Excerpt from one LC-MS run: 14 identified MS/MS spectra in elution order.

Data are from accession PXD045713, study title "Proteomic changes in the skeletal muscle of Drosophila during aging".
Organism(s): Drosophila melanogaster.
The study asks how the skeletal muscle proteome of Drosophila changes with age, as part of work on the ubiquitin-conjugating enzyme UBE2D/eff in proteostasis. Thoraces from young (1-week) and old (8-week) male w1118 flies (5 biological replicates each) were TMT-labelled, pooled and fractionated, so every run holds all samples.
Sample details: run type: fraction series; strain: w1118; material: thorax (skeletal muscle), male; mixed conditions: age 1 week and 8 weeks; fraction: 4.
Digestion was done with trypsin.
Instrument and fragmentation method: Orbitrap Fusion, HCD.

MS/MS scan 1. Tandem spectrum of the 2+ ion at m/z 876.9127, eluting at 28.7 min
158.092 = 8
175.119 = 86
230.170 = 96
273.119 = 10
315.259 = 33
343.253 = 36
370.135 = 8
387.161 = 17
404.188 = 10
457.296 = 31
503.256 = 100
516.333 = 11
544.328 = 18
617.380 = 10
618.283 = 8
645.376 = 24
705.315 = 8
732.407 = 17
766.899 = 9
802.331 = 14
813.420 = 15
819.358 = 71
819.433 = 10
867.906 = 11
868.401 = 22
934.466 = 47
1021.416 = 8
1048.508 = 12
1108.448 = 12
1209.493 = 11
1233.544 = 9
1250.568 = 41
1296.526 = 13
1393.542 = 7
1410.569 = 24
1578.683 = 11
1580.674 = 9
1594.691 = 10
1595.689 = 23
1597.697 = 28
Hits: {"(tmt)-LNSTSSDNSDVNDR": 0.99}
Matched peaks:
158.092	y1-17
175.119	y1
230.170	whole tag
273.119	y2-17
315.259	a1
343.253	b1
387.161	y3-17
404.188	y3
457.296	b2
503.256	y4
516.333	a3
544.328	b3
617.380	a4
618.283	y5
645.376	b4
705.315	y6
732.407	b5
802.331	y7-17
819.358	y7
819.433	b6
867.906	p-18(2+)
868.401	p-17(2+)
934.466	b7
1021.416	y9
1048.508	b8
1108.448	y10
1209.493	y11
1233.544	b10-17
1250.568	b10
1296.526	y12
1393.542	y13-17
1410.569	y13

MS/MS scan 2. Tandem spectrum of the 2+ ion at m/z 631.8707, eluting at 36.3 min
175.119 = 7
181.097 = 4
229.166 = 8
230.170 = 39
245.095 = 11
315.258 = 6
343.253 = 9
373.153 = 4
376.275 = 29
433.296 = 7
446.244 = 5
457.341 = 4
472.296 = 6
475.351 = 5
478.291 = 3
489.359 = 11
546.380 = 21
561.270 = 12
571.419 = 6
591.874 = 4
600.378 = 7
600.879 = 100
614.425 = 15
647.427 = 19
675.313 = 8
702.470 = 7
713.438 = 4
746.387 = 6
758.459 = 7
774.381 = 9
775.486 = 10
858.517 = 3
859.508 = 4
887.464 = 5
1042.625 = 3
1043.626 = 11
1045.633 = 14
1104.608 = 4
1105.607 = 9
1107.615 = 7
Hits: {"(tmt)-TDDNVIK(tmt)": 0.99}
Matched peaks:
230.170	whole tag
376.275	y1
446.244	b2
489.359	y2
561.270	b3
675.313	b4
702.470	y4
746.387	a5
774.381	b5
887.464	b6

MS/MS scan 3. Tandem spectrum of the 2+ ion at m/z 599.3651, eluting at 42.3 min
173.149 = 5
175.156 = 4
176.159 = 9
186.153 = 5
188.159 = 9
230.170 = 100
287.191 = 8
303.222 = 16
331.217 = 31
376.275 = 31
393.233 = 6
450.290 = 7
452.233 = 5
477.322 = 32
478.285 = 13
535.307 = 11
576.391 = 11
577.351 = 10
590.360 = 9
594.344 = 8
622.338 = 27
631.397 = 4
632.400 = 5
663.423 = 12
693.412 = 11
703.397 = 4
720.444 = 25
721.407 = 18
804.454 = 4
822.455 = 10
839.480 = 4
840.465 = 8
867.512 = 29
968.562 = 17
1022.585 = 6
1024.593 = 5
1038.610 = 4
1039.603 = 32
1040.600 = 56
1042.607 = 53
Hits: {"(tmt)-TFGSVTK(tmt)": 0.99}
Matched peaks:
230.170	whole tag
303.222	a1
331.217	b1
376.275	y1
450.290	a2
477.322	y2
478.285	b2
535.307	b3
576.391	y3
590.360	p-18(2+)
594.344	a4
622.338	b4
663.423	y4
693.412	a5
703.397	b5-18
720.444	y5
721.407	b5
822.455	b6
867.512	y6

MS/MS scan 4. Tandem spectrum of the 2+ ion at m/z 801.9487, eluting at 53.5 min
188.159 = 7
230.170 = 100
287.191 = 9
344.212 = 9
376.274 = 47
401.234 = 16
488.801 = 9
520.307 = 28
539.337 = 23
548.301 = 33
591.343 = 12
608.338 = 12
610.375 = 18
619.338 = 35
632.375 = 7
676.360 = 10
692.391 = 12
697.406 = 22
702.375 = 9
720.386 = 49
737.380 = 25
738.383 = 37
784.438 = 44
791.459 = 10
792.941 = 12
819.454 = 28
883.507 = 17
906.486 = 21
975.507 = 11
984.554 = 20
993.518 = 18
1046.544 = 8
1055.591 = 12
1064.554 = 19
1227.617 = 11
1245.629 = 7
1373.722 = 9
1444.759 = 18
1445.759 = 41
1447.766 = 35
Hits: {"(tmt)-GGGFATVSSAYK(tmt)": 0.99}
Matched peaks:
230.170	whole tag
287.191	b1
344.212	b2
376.274	y1
401.234	b3
520.307	a4
539.337	y2
548.301	b4
591.343	a5
610.375	y3
619.338	b5
692.391	a6
697.406	y4
702.375	b6-18
720.386	b6
784.438	y5
791.459	a7
792.941	p-18(2+)
819.454	b7
883.507	y6
906.486	b8
975.507	b9-18
984.554	y7
993.518	b9
1046.544	b10-18
1055.591	y8
1064.554	b10
1227.617	b11

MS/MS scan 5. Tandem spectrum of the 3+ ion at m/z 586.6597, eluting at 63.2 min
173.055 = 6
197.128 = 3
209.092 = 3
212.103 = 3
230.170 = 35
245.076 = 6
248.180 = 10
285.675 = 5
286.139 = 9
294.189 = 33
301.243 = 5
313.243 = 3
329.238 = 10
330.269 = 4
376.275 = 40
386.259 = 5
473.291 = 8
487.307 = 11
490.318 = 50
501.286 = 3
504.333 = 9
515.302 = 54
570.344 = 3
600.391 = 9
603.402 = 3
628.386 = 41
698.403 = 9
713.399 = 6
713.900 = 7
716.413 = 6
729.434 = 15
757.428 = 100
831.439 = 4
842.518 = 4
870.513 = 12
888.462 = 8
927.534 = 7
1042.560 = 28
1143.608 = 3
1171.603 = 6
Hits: {"(tmt)-VGEIELGDEPNK(tmt)": 0.99}
Matched peaks:
173.055	int(GD)
212.103	int(PN)
230.170	whole tag
245.076	int(DE)
285.675	y3-17(2+)
286.139	int(LGD)
294.189	y3(2+)
301.243	a1
329.238	b1
376.275	y1
386.259	b2
473.291	y2-17
487.307	a3
490.318	y2
515.302	b3
570.344	y3-17
600.391	a4
628.386	b4
698.403	y4-18
716.413	y4
729.434	a5
757.428	b5
831.439	y5
842.518	a6
870.513	b6
888.462	y6
927.534	b7
1042.560	b8
1143.608	a9
1171.603	b9

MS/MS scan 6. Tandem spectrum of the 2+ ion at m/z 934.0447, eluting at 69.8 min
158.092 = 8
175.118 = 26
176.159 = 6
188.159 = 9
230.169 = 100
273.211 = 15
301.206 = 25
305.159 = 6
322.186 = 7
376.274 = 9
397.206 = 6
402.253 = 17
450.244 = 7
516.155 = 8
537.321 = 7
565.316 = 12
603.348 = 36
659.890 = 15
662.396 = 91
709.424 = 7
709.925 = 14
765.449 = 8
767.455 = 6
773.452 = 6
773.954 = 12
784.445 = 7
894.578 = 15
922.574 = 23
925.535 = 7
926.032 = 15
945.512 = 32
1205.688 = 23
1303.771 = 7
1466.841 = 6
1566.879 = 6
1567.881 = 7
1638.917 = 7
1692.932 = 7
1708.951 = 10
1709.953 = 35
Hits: {"(tmt)-ATYK(tmt)PADLVQFR": 0.99}
Matched peaks:
158.092	y1-17
175.118	y1
230.169	whole tag
273.211	a1
301.206	b1
305.159	y2-17
322.186	y2
397.206	int(PADL)
402.253	b2
450.244	y3
537.321	a3
565.316	b3
603.348	b7(2+)
659.890	b8(2+)
662.396	y5
709.424	b9(2+)
773.452	b10(2+)
894.578	a4
922.574	b4
925.535	p-17(2+)
926.032	p-17(2+)+i
945.512	y8
1205.688	b7
1566.879	y11
1567.881	y11+i

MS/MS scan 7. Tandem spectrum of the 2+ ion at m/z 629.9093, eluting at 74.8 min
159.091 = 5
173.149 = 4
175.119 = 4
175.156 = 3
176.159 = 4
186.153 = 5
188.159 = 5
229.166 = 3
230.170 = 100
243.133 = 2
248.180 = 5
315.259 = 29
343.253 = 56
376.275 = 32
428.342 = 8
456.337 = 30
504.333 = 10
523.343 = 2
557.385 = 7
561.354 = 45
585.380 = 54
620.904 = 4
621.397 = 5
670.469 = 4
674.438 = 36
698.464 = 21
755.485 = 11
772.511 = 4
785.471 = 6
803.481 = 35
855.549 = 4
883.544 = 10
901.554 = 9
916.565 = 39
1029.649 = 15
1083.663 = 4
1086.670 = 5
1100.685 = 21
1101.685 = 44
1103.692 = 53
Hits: {"(tmt)-LIELGQK(tmt)": 0.85, "(tmt)-ILEIGQK(tmt)": 0.10}
The I/L forms fit the peaks equally well.
Matched peaks, taking the likeliest candidate:
230.170	whole tag
243.133	int(IE)
315.259	a1
343.253	b1
376.275	y1
428.342	a2
456.337	b2
504.333	y2
557.385	a3
561.354	y3
585.380	b3
620.904	p-18(2+)
621.397	p-17(2+)
670.469	a4
674.438	y4
698.464	b4
755.485	b5
785.471	y5-18
803.481	y5
855.549	a6
883.544	b6
916.565	y6

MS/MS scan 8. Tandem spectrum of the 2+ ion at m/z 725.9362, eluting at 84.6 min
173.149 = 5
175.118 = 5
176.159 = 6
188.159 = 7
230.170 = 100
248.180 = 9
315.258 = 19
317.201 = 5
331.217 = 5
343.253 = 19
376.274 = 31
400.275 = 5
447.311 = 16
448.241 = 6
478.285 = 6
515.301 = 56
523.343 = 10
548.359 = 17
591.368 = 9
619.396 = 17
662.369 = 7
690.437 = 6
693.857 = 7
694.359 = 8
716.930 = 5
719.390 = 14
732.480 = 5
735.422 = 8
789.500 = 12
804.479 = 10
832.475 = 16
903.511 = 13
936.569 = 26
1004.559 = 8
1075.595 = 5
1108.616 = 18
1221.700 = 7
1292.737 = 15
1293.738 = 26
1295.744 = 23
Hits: {"(tmt)-IGDFGLATAK(tmt)": 0.99}
Matched peaks:
230.170	whole tag
315.258	a1
343.253	b1
376.274	y1
400.275	b2
447.311	y2
515.301	b3
548.359	y3
619.396	y4
662.369	b4
716.930	p-18(2+)
719.390	b5
732.480	y5
789.500	y6
804.479	a6
832.475	b6
903.511	b7
936.569	y7
1004.559	b8
1075.595	b9
1108.616	y9

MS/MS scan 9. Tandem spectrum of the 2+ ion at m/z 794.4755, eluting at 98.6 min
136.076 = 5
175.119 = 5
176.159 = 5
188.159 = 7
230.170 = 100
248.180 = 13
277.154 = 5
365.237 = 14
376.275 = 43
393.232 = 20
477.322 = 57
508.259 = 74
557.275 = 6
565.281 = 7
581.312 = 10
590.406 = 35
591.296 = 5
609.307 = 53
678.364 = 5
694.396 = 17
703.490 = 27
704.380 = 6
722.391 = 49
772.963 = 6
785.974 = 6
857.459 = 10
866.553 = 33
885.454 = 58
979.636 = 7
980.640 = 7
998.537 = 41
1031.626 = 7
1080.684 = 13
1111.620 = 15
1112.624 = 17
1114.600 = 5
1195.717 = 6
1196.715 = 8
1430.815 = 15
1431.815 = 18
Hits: {"(tmt)-YDTIYLITK(tmt)": 0.99}
Matched peaks:
136.076	Imm-Y
230.170	whole tag
277.154	int(IY)
365.237	a1
376.275	y1
393.232	b1
477.322	y2
508.259	b2
581.312	a3
590.406	y3
591.296	b3-18
609.307	b3
694.396	a4
703.490	y4
704.380	b4-18
722.391	b4
857.459	a5
866.553	y5
885.454	b5
979.636	y6
980.640	y6+i
998.537	b6
1080.684	y7
1111.620	b7
1112.624	b7+i
1195.717	y8
1196.715	y8+i

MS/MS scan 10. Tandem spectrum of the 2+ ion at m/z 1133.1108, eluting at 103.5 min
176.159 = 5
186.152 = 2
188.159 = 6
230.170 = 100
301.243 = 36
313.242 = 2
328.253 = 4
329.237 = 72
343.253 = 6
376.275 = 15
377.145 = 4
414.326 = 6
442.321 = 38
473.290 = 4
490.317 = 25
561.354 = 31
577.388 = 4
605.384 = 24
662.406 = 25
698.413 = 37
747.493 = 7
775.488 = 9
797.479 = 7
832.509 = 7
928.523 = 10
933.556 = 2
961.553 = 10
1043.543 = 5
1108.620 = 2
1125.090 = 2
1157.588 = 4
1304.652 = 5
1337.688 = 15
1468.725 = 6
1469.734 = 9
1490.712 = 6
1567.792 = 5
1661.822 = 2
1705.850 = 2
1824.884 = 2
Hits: {"(tmt)-VIYGLGEFNDMVHANK(tmt)": 0.99}
Matched peaks:
230.170	whole tag
301.243	a1
329.237	b1
376.275	y1
377.145	int(FND)
414.326	a2
442.321	b2
473.290	y2-17
490.317	y2
561.354	y3
577.388	a3
605.384	b3
662.406	b4
698.413	y4
747.493	a5
775.488	b5
797.479	y5
832.509	b6
928.523	y6
933.556	a7
961.553	b7
1043.543	y7
1108.620	b8
1157.588	y8
1304.652	y9
1337.688	b10
1468.725	b11
1469.734	b11+i
1490.712	y11
1567.792	b12

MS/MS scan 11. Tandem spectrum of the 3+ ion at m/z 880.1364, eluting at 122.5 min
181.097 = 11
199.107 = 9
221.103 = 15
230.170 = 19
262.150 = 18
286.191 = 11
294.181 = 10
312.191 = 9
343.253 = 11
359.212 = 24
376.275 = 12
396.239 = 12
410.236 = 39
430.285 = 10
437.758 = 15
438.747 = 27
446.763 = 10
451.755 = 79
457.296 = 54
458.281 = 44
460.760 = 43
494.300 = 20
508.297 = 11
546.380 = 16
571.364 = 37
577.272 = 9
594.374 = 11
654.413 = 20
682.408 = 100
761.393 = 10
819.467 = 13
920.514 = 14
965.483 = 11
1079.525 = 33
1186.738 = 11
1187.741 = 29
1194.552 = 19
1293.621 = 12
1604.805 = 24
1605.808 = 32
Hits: {"(tmt)-INPQHTIPTLVDNGFALWESR selected as M+1": 0.90}
Matched peaks:
181.097	int(PT-18)
199.107	int(PT)
230.170	whole tag
262.150	y2
294.181	int(TIP-18)
312.191	int(TIP)
343.253	b1
410.236	b5(2+)
451.755	b6-18(2+)
457.296	b2
460.760	b6(2+)
508.297	b7-18(2+)
577.272	y4
654.413	a4
682.408	b4
761.393	y6
819.467	b5
920.514	b6
965.483	y8
1079.525	y9
1194.552	y10
1293.621	y11
1604.805	y14
1605.808	y14+i

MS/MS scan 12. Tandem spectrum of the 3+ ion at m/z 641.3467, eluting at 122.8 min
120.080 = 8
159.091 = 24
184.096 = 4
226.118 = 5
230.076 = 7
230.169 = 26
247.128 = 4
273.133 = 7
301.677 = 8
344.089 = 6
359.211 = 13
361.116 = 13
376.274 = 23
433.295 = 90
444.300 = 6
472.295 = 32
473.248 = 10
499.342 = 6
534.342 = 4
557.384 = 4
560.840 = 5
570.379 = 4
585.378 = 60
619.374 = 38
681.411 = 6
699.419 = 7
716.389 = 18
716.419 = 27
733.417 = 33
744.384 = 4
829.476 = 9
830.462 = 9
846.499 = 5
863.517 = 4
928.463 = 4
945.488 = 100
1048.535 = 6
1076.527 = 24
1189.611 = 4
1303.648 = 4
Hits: {"(tmt)-ELIMNDMLNWGK(tmt)": 0.99}
Matched peaks:
159.091	Imm-W
230.076	int(ND)
230.169	whole tag
301.677	y3-17(2+)
359.211	b1
361.116	int(MND)
376.274	y1
433.295	y2
444.300	a2
472.295	b2
557.384	a3
585.378	b3
619.374	y3
716.389	y4-17
716.419	b4
733.417	y4
829.476	y5-17
830.462	b5
846.499	y5
928.463	b6-17
945.488	b6
1048.535	a7
1076.527	b7
1189.611	b8
1303.648	b9

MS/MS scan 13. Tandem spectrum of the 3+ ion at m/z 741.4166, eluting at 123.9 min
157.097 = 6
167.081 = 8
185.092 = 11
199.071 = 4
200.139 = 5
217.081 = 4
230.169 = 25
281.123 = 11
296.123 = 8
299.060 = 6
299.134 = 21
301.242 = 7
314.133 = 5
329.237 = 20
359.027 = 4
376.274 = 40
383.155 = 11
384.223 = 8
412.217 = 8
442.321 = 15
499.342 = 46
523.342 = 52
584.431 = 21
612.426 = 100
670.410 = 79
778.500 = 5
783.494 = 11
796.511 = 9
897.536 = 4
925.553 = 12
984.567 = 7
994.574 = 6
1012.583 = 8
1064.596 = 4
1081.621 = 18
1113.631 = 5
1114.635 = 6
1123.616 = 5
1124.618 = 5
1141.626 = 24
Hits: {"(tmt)-VIGLPSESEPSNIFFK(tmt)": 0.99}
Matched peaks:
157.097	int(PS-28)
167.081	int(PS-18)
185.092	int(PS)
199.071	int(SE-18)
217.081	int(SE)
230.169	whole tag
281.123	int(PSN-18)
296.123	int(PSE-18)
299.134	int(PSN)
301.242	a1
314.133	int(PSE)
329.237	b1
376.274	y1
412.217	int(PSNI)
442.321	b2
499.342	b3
523.342	y2
584.431	a4
612.426	b4
670.410	y3
778.500	b6-18
783.494	y4
796.511	b6
897.536	y5
925.553	b7
984.567	y6
994.574	b8-18
1012.583	b8
1064.596	y7-17
1081.621	y7
1113.631	a9
1114.635	a9+i
1123.616	b9-18
1124.618	b9-18+i
1141.626	b9

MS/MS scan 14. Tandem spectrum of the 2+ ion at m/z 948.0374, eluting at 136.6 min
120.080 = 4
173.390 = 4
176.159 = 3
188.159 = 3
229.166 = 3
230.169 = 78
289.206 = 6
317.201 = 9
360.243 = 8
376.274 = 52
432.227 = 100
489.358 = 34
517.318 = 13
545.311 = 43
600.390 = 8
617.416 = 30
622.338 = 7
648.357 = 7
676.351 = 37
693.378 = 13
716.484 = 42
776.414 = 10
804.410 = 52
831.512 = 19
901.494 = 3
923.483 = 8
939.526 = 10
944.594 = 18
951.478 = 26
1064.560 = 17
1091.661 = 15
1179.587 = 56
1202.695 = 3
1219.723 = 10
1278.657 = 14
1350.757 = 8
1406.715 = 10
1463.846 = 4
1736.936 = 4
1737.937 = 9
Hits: {"(tmt)-SDIMQFLDVQLK(tmt)": 0.99}
Matched peaks:
120.080	Imm-F
230.169	whole tag
289.206	a1
317.201	b1
376.274	y1
432.227	b2
489.358	y2
517.318	a3
545.311	b3
600.390	y3-17
617.416	y3
648.357	a4
676.351	b4
716.484	y4
776.414	a5
804.410	b5
831.512	y5
923.483	a6
939.526	p-17(2+)
944.594	y6
951.478	b6
1064.560	b7
1091.661	y7
1179.587	b8
1202.695	y8-17
1219.723	y8
1278.657	b9
1350.757	y9
1406.715	b10
1463.846	y10